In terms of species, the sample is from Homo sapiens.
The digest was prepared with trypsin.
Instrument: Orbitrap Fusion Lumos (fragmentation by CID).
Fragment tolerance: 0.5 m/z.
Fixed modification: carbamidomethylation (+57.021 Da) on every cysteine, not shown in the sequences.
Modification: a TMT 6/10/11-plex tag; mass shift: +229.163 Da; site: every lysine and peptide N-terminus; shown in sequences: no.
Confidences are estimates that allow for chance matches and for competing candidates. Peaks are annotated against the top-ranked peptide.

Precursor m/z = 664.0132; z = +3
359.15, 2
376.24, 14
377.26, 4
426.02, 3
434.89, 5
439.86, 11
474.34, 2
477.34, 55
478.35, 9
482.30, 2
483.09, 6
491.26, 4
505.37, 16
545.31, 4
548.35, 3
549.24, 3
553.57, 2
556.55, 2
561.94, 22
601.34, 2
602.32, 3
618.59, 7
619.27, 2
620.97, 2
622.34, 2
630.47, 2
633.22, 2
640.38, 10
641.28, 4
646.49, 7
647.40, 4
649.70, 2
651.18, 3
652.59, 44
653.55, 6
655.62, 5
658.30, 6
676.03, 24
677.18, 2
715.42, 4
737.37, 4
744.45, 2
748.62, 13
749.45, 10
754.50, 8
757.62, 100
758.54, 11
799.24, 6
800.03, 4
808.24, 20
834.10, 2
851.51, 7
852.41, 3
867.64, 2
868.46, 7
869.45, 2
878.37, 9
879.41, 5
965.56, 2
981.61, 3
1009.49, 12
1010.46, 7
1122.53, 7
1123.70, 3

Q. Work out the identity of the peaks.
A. y1+ +K = 376.24; y2+ +T = 477.34; y3+ +Y = 640.38; y4+ +N = 754.50; y5+ +N = 868.46; y6+ +L = 981.61; y6++ = 491.26; b3+ +NAW = 601.34; b4+ +N = 715.42; b5+ +Y = 878.37; b5++ = 439.86; b6+ +M = 1009.49; b6++ = 505.37; b7+ +L = 1122.53; b7++ = 561.94; b9++ +NN = 676.03; b10++ +Y = 757.62; b11++ +T = 808.24; y4-NH3+ = 737.37; b10-H2O++ = 748.62; y1+ iso1 = 377.26; y2+ iso1 = 478.35; y3+ iso1 = 641.28; y5+ iso1 = 869.45; b5+ iso1 = 879.41; b6+ iso1 = 1010.46; b7+ iso1 = 1123.70

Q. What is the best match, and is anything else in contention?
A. NAWNYMLNNYTK [firm]

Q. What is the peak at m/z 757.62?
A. Ion b10++ is the peak at m/z 757.62: the first 10 residues (NAWNYMLNNY), charge 2+.

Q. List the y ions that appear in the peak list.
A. y1, y2, y3, y4, y5 and y6.

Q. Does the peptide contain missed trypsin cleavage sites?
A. None.

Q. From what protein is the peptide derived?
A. Methylsterol monooxygenase 1 (MSMO1, Q15800), residues 35 to 46.